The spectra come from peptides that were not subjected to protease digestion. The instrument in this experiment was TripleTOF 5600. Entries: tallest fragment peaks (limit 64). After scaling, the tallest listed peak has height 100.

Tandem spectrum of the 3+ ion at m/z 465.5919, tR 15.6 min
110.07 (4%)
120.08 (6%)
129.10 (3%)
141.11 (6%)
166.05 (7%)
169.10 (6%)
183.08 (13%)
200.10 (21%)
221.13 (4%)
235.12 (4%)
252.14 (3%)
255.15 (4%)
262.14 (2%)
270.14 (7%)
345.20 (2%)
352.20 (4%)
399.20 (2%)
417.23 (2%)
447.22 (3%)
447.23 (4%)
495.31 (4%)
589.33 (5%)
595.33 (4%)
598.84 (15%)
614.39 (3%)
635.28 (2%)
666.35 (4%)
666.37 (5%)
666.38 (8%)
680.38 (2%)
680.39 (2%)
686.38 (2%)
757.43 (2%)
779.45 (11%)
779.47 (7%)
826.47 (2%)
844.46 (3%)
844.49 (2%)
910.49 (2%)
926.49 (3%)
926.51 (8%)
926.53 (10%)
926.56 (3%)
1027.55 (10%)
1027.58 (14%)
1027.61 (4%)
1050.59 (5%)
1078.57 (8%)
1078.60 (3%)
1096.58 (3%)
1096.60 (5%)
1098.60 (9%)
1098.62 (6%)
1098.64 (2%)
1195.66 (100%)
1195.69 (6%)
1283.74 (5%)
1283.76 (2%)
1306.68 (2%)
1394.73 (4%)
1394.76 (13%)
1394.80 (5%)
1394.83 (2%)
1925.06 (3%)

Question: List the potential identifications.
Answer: AQPATFLARSPHV
Confidence in the match: firm, 99%
Next best: none in contention

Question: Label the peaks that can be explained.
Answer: 141.11 [int(PA-28)], 169.10 [int(PA)], 183.08 [b2-17], 200.10 [b2], 235.12 [int(PH)], 252.14 [int(PAT-18)], 255.15 [y2], 270.14 [int(PAT)], 352.20 [y3], 589.33 [y11-18^2+], 595.33 [y5], 666.37 [y6], 779.45 [y7], 926.51 [y8], 1027.58 [y9], 1098.60 [y10], 1195.66 [y11], 1306.68 [y12-17], 1394.76 [prec]

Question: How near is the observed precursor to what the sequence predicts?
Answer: Referenced to the computed m/z of 465.5895, the error is +5.2 ppm.

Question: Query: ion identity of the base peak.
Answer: m/z 1195.66, ion y11, the last 11 residues (PATFLARSPHV), charge 1+.